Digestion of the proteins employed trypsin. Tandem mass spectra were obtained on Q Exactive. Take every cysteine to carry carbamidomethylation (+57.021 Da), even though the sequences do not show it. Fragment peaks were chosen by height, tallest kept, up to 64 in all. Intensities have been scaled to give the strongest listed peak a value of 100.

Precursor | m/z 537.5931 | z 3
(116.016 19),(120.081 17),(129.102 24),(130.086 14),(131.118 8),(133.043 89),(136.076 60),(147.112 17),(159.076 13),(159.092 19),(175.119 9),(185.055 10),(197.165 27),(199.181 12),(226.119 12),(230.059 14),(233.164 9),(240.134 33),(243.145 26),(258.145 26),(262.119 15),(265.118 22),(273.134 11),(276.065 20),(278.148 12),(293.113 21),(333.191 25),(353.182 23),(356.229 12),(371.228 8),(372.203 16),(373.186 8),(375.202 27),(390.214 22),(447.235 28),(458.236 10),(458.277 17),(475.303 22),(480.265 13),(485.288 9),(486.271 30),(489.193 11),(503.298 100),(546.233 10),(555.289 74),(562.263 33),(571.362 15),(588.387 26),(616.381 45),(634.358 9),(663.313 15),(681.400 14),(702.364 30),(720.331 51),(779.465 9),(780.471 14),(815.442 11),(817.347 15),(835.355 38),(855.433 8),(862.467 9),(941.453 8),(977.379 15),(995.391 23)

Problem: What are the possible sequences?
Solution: KNFLICDGTDNWK
Conf.: very strong, 99%

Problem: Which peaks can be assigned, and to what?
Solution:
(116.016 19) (unknown),(120.081 17) (imm. F),(129.102 24) (y1-H2O),(130.086 14) (y1-NH3),(131.118 8) (unknown),(133.043 89) (imm. C(cam)),(136.076 60) (unknown),(147.112 17) (y1),(159.076 13) (int(GT)),(159.092 19) (imm. W),(175.119 9) (unknown),(185.055 10) (unknown),(197.165 27) (unknown),(199.181 12) (unknown),(226.119 12) (b2-NH3),(230.059 14) (unknown),(233.164 9) (unknown),(240.134 33) (unknown),(243.145 26) (b2),(258.145 26) (unknown),(262.119 15) (int(NF)),(265.118 22) (unknown),(273.134 11) (unknown),(276.065 20) (int(CD)),(278.148 12) (unknown),(293.113 21) (unknown),(333.191 25) (y2),(353.182 23) (unknown),(356.229 12) (unknown),(371.228 8) (unknown),(372.203 16) (b3-H2O),(373.186 8) (b3-NH3),(375.202 27) (int(NFL)),(390.214 22) (b3),(447.235 28) (y3),(458.236 10) (unknown),(458.277 17) (unknown),(475.303 22) (a4),(480.265 13) (unknown),(485.288 9) (b4-H2O),(486.271 30) (b4-NH3),(489.193 11) (y8-H2O^2),(503.298 100) (b4),(546.233 10) (unknown),(555.289 74) (unknown),(562.263 33) (y4),(571.362 15) (unknown),(588.387 26) (a5),(616.381 45) (b5),(634.358 9) (unknown),(663.313 15) (y5),(681.400 14) (unknown),(702.364 30) (unknown),(720.331 51) (y6),(779.465 9) (unknown),(780.471 14) (unknown),(815.442 11) (unknown),(817.347 15) (y7-H2O),(835.355 38) (y7),(855.433 8) (unknown),(862.467 9) (unknown),(941.453 8) (unknown),(977.379 15) (y8-H2O),(995.391 23) (y8)

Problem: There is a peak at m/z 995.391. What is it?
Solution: m/z 995.391 is labelled y8, which refers to the last 8 residues (CDGTDNWK), charge 1+.